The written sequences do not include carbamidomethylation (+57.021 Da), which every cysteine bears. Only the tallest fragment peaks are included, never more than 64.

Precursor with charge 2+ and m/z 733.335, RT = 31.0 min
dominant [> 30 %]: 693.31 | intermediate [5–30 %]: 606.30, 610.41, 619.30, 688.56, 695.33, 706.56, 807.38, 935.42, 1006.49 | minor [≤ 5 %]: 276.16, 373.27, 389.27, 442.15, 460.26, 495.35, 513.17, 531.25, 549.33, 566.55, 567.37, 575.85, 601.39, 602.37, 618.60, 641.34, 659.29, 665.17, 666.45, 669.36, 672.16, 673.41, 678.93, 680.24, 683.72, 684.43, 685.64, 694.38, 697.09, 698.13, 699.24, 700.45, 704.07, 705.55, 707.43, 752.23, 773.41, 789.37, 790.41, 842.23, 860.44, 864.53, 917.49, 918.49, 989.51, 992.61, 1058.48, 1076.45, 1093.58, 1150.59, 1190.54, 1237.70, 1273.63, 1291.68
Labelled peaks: 276.16 -> y2; 389.27 -> y3; 513.17 -> b6-18; 549.33 -> y4; 575.85 -> y11^2+; 606.30 -> y5; 610.41 -> y12-18^2+; 619.30 -> y12^2+; 641.34 -> b7-18; 659.29 -> b7; 693.31 -> y6; 694.38 -> y6 M+1; 773.41 -> b8; 807.38 -> y7; 860.44 -> b9; 918.49 -> y8-17; 935.42 -> y8; 1006.49 -> y9; 1093.58 -> y10; 1150.59 -> y11; 1190.54 -> b12; 1237.70 -> y12; 1291.68 -> b13
Call: DLSGSAQNSGCLTR - 99%
Elemental formula: C56H96N20O24S | Share of listed intensity explained: 69% | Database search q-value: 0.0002 | Species: Mus musculus | Observed mass: 1464.655 Da | Residues the ladder does not order: D1-L2

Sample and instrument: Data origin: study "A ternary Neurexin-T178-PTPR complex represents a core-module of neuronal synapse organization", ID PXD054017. The study's record names Mus musculus and Rattus norvegicus. Proteolytic enzyme: trypsin. Fragmentation technique: CID. Fragments were measured at unit resolution, so match them within 0.5 m/z.